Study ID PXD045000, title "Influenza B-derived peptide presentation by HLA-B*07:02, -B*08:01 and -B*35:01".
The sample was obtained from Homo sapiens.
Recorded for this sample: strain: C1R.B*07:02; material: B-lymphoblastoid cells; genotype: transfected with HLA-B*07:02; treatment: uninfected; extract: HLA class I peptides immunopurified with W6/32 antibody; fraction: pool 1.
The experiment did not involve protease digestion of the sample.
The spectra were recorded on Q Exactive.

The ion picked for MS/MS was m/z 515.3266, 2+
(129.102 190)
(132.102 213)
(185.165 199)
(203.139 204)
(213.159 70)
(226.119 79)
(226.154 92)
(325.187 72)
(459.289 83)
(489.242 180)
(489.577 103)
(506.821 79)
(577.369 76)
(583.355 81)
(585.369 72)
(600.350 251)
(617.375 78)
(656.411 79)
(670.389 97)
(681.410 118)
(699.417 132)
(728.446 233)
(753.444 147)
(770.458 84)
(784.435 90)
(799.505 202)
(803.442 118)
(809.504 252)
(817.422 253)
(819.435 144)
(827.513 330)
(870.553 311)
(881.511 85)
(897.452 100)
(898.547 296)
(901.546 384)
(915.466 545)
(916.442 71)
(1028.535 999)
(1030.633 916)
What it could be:
- KPQVFKVAI, 0.99
Modifications: none; Theoretical neutral mass: 1028.6383 Da; Bond coverage: 7 of 8; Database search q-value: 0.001; Source protein: Dipeptidyl peptidase 9 (DPP9, Q86TI2); Protein's organism: Homo sapiens; Measured neutral mass: 1028.639 Da
Interpreted peaks:
mz,ion
901.546,y8
827.513,b7
870.553,a8
898.547,b8
809.504,b7-H2O
600.350,b5
728.446,b6
132.102,y1
203.139,y2
699.417,internal PQVFKV
226.154,b2
577.369,y5
325.187,internal PQV